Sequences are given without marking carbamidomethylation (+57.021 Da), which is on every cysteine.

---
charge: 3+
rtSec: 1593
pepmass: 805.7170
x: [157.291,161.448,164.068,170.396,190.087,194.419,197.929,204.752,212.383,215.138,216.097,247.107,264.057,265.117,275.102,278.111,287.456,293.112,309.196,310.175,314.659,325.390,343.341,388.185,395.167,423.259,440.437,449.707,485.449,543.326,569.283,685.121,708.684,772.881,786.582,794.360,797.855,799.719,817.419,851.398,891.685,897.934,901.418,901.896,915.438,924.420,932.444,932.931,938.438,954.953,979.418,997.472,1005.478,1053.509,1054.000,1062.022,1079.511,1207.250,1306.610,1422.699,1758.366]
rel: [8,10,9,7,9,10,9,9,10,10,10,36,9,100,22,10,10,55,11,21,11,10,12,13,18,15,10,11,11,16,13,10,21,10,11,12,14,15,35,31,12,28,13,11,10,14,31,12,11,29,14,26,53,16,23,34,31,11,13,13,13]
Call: EYLTNSEKENKFDHQELYK
ID confidence: almost certain
Chemical formula: C107H159N27O37
Share of listed intensity explained: 48%
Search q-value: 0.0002
Species: Flavobacterium johnsoniae
Assigned peaks:
y2	310.175
y3	423.259
y6	817.419
y7	932.444
y8	1079.511
y14++	897.934
y15++	954.953
y16++	1005.478
y17++	1062.022
b2	293.112
b2-H2O	275.102
b3-H2O	388.185
a2	265.117
parent-H2O+++	799.719
LT internal	215.138
TN internal	216.097
HQE internal	395.167

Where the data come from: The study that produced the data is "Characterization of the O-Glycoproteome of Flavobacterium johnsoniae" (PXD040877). In terms of species, the sample is from Flavobacterium johnsoniae UW101. The sample: strain: UW101; extract: SDS-PAGE gel bands, trypsin digest. enzyme=trypsin. The instrument in this experiment was Orbitrap Fusion Lumos.